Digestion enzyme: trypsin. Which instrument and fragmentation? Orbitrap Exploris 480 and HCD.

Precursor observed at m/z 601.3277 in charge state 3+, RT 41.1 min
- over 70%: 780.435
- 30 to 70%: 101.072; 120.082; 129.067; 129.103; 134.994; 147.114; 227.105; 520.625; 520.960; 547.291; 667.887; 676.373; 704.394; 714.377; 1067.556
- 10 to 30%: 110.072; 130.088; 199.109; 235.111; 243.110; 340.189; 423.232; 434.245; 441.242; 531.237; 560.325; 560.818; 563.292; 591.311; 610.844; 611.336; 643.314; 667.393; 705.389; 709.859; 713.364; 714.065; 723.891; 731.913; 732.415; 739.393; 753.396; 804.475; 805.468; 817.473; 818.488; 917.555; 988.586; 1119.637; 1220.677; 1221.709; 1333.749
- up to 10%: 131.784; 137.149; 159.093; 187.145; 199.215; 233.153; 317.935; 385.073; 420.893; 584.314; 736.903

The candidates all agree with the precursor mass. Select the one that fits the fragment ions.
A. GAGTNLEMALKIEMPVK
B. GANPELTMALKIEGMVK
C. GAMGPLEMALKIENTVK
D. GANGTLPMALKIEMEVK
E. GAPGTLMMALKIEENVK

Answer: B
b and y ions matched: 3 for A, 18 for B, 2 for C, 5 for D and 2 for E.

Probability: 0.99
Assigned peaks: 101.072 a2 | 129.067 b2 | 129.103 y1-H2O | 130.088 y1-NH3 | 147.114 y1 | 243.110 b3 | 340.189 PEL internal | 434.245 y4 | 520.625 y14+++ | 520.960 y14+++ iso1 | 560.325 y10++ | 563.292 y5 | 610.844 y11++ | 611.336 b12-H2O++ | 643.314 PELTMA internal | 667.393 y12++ | 676.373 y6 | 713.364 b14++ | 731.913 y13++ | 732.415 y13++ iso1 | 780.435 y14++ | 804.475 y7 | 917.555 y8 | 988.586 y9 | 1119.637 y10 | 1220.677 y11 | 1333.749 y12